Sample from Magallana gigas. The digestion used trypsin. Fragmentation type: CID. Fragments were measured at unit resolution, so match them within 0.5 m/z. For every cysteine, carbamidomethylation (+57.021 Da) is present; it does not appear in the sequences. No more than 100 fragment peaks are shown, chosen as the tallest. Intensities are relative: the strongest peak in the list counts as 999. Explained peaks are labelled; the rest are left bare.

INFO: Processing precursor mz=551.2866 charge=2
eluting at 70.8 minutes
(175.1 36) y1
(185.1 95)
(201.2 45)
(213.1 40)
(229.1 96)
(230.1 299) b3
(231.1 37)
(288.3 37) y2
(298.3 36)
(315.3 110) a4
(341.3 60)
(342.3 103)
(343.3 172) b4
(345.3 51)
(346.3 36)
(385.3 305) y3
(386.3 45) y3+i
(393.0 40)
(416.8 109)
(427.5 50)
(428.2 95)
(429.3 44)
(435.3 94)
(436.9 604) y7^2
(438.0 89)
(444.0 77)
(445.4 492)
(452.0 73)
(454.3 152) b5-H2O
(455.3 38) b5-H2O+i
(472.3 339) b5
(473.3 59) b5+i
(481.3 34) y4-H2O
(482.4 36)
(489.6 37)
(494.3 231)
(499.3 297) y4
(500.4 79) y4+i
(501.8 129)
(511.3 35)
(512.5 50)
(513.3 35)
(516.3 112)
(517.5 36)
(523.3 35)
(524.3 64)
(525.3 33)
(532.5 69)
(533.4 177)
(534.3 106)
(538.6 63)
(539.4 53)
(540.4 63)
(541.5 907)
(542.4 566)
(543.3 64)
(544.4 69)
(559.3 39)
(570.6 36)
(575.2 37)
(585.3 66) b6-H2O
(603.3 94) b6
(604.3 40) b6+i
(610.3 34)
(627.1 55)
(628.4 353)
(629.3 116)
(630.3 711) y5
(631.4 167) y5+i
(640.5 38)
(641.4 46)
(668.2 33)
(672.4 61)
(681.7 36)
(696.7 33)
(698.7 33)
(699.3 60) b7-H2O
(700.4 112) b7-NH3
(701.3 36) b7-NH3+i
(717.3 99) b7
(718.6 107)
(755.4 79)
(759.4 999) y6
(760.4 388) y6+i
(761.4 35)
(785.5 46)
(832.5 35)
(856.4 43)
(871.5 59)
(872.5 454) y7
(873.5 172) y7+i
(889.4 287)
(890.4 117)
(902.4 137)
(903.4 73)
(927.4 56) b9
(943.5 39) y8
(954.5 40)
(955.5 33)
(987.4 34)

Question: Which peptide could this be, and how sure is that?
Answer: TGALEMNPLR
Estimated confidence: probable

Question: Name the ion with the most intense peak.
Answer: m/z 759.4 is y6: the last 6 residues (EMNPLR), charge 1+.

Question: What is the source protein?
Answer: UTP--glucose-1-phosphate uridylyltransferase (A0A8W8ICT5), residues 924 to 933; it is shared, with other genes numbering 4.